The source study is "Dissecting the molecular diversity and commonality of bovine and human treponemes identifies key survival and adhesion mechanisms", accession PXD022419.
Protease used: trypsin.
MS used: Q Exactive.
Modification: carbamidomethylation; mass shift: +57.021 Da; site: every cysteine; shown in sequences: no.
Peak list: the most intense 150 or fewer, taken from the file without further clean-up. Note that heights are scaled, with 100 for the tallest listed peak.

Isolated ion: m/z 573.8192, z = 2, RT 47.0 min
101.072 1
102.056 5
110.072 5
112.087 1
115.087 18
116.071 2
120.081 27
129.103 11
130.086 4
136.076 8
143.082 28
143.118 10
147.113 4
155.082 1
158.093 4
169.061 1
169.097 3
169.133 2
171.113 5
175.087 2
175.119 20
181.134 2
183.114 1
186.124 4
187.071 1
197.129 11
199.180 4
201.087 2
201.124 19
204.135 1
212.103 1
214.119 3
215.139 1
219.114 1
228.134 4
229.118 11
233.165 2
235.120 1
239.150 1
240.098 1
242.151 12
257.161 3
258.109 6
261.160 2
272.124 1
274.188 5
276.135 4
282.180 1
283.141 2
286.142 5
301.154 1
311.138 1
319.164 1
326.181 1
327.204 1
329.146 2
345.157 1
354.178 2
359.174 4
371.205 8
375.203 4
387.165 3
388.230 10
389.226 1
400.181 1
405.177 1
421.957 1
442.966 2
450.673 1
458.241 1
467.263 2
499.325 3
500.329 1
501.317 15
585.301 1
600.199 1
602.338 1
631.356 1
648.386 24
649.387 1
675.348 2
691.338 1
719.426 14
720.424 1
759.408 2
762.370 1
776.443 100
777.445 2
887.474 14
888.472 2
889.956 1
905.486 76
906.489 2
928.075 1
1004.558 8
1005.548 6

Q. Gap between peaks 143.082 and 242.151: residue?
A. Peak-to-peak difference 99.069; matches valine (V), residue mass 99.068.

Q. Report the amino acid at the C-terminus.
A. It is arginine (R).

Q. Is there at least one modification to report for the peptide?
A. No modifications to list.

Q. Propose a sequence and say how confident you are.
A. AAVEGAFLNVR (confidence 0.99)

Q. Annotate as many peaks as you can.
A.
175.12 y1
274.19 y2
388.23 y3
501.32 y4
648.39 y5
719.43 y6
776.44 y7
905.49 y8
1004.56 y9
143.08 b2
242.15 b3
759.41 b8
158.09 y1-NH3
257.16 y2-NH3
371.21 y3-NH3
631.36 y5-NH3
887.47 y8-H2O
115.09 a2
143.12 int AV-CO
169.06 int EG-H2O
171.11 int AV
186.12 int NV-CO
187.07 int EG
201.12 int VE-CO
214.12 int NV
219.11 int AF
228.13 int LN
229.12 int VE
233.17 int FL-CO
240.10 int EGA-H2O
258.11 int EGA
261.16 int FL
276.14 int GAF
286.14 int VEG
327.20 int LNV
375.20 int FLN
405.18 int EGAF
102.06 imm. E
112.09 imm. R-NH3
120.08 imm. F
649.39 y5+i
720.42 y6+i
777.45 y7+i
888.47 y8-H2O+i
906.49 y8+i

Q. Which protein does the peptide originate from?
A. Cyclodeaminase/cyclohydrolase family protein (FUT82_13480, A0AAE6IVW3, Treponema phagedenis), residues 156 to 166 (not unique: other genes encoding it, 1).

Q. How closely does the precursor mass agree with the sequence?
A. theoretical_mz=573.8169; error=+4.0 ppm.